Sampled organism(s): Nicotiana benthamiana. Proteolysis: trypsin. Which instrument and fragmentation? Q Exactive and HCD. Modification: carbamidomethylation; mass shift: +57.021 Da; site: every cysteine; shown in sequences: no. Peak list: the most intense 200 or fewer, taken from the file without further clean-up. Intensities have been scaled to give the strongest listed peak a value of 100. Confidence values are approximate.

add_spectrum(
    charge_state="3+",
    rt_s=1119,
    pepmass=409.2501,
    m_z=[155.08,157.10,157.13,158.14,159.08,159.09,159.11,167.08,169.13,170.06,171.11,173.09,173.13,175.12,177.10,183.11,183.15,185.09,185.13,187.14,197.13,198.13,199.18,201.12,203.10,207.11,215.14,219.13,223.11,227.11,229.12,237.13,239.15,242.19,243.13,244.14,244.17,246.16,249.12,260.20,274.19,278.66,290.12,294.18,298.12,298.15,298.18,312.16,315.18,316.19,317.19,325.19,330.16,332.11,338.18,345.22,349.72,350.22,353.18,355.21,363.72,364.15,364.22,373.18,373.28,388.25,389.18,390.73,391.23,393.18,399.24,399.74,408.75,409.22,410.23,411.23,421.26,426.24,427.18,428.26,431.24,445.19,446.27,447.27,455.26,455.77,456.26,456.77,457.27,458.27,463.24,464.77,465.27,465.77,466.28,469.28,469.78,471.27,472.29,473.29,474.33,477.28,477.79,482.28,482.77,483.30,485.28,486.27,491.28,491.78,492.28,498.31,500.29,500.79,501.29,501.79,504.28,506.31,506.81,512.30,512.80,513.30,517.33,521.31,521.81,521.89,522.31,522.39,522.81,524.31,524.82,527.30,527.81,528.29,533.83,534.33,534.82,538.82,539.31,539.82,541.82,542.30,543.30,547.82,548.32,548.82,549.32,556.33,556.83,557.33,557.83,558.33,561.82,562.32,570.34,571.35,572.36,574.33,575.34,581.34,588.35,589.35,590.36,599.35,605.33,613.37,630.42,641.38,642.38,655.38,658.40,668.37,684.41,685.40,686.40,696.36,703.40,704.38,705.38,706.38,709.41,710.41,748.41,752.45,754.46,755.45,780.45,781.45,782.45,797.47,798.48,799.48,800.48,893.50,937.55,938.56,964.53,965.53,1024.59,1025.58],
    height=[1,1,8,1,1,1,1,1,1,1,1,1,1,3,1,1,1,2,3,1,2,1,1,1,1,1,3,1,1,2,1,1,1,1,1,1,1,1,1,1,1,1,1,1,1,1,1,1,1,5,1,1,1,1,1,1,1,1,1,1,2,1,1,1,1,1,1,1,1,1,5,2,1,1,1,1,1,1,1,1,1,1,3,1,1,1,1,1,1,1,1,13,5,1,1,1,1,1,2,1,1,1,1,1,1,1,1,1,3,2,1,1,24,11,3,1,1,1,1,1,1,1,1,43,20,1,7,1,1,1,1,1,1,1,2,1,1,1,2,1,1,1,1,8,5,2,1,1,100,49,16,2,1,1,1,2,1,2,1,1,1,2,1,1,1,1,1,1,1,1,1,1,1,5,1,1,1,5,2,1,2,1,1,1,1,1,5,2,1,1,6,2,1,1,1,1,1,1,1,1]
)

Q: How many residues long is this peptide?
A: The peptide is 11 residues long.

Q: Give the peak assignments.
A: 556.83 is y10 2+, 557.33 is y10 2+ isotope, 521.31 is y9 2+, 521.81 is y9 2+ isotope, 557.83 is y10 2+ 2nd isotope, 157.13 is a2, 547.82 is b10 2+, 522.31 is y9 2+ 2nd isotope, 798.48 is y7, 548.32 is b10 2+ isotope, 685.40 is y6, 316.19 is y3, 185.13 is b2, 799.48 is y7 isotope, 571.35 is y5, 472.29 is y4, 548.82 is b10 2+ 2nd isotope, 558.33 is y10 2+ 3rd isotope, 185.09 is internal-PS, 539.31 is b10-NH3 2+, 315.18 is internal-ASR, 686.40 is y6 isotope, 201.12 is y2-H2O, 477.79 is y8 2+, 469.28 is y8-NH3 2+, 512.80 is y9-NH3 2+, 937.55 is y8-NH3, 455.26 is y4-NH3, 428.26 is b4, 157.10 is internal-PS-CO, 219.13 is y2, 513.30 is y9-NH3 2+ isotope, 159.08 is internal-AS, 471.27 is internal-SRLN, 512.30 is y9-H2O 2+, 538.82 is b10-H2O 2+, 317.19 is y3 isotope, 522.81 is y9 2+ 3rd isotope, 655.38 is b6, 158.14 is a2 isotope, 1024.59 is y9-NH3, 613.37 is precursor 2+, 244.14 is internal-SR, 800.48 is y7 2nd isotope, 167.08 is internal-PS-H2O, 668.37 is y6-NH3, 244.17 is a3, 938.56 is y8-NH3 isotope, 572.36 is y5 isotope, 754.46 is b7, 411.23 is b4-NH3, 473.29 is y4 isotope, 298.18 is y3-H2O, 469.78 is y8-NH3 2+ isotope, 1025.58 is y9-NH3 isotope

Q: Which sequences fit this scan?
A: LASRLNVRPSI
Est. probability: 99%
Alternatives: none

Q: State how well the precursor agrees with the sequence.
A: With a calculated m/z of 409.2507, the error comes to -1.5 ppm.

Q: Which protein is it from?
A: Catalase (LOC104241039, A0A1U7Y628, Nicotiana sylvestris), residues 482 to 492; it is shared, with other genes numbering 3.

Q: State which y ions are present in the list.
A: y2, y3, y4, y5, y6, y7, y8, y9 and y10.